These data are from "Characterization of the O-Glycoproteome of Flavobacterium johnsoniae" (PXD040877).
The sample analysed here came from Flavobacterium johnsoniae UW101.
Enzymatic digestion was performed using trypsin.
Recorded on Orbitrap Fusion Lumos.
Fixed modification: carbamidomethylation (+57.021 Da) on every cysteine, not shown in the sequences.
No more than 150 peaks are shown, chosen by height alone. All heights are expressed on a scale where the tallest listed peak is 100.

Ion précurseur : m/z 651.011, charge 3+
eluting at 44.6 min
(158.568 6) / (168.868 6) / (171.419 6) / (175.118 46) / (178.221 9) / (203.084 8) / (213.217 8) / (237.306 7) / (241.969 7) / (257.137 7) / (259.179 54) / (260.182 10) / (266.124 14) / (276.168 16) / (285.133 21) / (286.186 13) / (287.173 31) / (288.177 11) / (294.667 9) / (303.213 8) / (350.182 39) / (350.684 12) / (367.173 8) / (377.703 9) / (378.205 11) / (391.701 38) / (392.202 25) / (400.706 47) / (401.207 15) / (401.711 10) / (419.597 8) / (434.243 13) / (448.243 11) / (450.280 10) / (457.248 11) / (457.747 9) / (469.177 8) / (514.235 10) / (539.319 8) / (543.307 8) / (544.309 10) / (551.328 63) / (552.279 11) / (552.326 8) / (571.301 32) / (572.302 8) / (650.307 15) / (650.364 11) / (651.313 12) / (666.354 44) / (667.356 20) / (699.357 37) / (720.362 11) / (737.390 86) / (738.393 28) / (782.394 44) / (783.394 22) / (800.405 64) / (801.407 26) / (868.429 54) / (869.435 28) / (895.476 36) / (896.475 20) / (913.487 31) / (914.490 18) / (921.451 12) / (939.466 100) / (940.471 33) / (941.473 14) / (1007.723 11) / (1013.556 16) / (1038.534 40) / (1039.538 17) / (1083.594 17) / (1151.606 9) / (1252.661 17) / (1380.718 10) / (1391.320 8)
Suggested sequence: (+26)-IFFHQTLVAMADTFKR (fairly confident)
Mods: an acetaldehyde adduct on the N-terminus
Monoisotopic mass: 1950.0186 Da
Matched intensity: 87%
Bond coverage: 14 of 15
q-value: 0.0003
Protein: GldC (gldC, A5FIY5)
Protein positions: 70-85
Species: Flavobacterium johnsoniae
Residues whose order the peaks leave open: I1-F2
Marked peaks:
y1+: 175.118
int. AM: 203.084
int. FH-CO: 257.137
a2+: 259.179
a2+ isotope: 260.182
int. HQ: 266.124
y4++: 276.168
int. FH: 285.133
y2-NH3+: 286.186
b2+: 287.173
b2+ isotope: 288.177
y2+: 303.213
b5++: 350.182
b5++ isotope: 350.684
int. HQT: 367.173
b6-H2O++: 391.701
b6-H2O++ isotope: 392.202
b6++: 400.706
b6++ isotope: 401.207
b6++ 2nd isotope: 401.711
b3+: 434.243
b7-H2O++: 448.243
y3+: 450.280
b7++: 457.248
b7++ isotope: 457.747
int. FHQT: 514.235
a4+: 543.307
y4+: 551.328
y4+ isotope: 552.326
b4+: 571.301
b4+ isotope: 572.302
y5+: 666.354
y5+ isotope: 667.356
b5+: 699.357
y6-NH3+: 720.362
y6+: 737.390
y6+ isotope: 738.393
b6-H2O+: 782.394
b6-H2O+ isotope: 783.394
b6+: 800.405
b6+ isotope: 801.407
y7+: 868.429
y7+ isotope: 869.435
b7-H2O+: 895.476
b7-H2O+ isotope: 896.475
b7+: 913.487
b7+ isotope: 914.490
y8-H2O+: 921.451
y8+: 939.466
y8+ isotope: 940.471
y8+ 2nd isotope: 941.473
y9+: 1038.534
y9+ isotope: 1039.538
b9+: 1083.594
y11+: 1252.661
y12+: 1380.718